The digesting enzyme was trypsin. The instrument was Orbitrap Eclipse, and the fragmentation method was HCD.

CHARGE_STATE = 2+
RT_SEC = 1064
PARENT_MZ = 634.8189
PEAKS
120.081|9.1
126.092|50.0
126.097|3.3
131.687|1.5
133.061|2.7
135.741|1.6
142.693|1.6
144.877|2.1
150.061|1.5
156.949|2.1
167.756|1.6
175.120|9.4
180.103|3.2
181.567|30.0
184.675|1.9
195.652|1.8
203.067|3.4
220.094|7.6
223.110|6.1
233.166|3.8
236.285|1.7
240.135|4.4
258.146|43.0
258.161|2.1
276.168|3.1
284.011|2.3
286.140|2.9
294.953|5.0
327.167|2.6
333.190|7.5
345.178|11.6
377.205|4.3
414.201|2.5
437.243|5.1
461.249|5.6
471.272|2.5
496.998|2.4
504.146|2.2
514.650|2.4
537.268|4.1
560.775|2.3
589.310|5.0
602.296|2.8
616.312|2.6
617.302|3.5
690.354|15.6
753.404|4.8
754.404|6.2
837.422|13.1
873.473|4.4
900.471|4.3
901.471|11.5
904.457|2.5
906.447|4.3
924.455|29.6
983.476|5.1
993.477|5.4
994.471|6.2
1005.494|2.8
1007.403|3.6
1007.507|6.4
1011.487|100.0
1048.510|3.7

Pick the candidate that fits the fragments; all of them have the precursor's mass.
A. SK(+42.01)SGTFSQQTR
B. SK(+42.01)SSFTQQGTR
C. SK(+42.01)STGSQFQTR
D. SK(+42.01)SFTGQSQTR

B fits best.

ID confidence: almost certain
Fragment assignments: 120.08 is F immonium, 126.09 is K(ac)-17 immonium, 175.12 is y1, 240.14 is b2-18, 258.15 is b2, 258.16 is y2-18, 276.17 is y2, 327.17 is b3-18, 333.19 is y3, 345.18 is b3, 414.20 is b4-18, 461.25 is y4, 589.31 is y5, 690.35 is y6, 837.42 is y7, 906.45 is y8-18, 924.46 is y8, 993.48 is b9, 994.47 is y9-17, 1011.49 is y9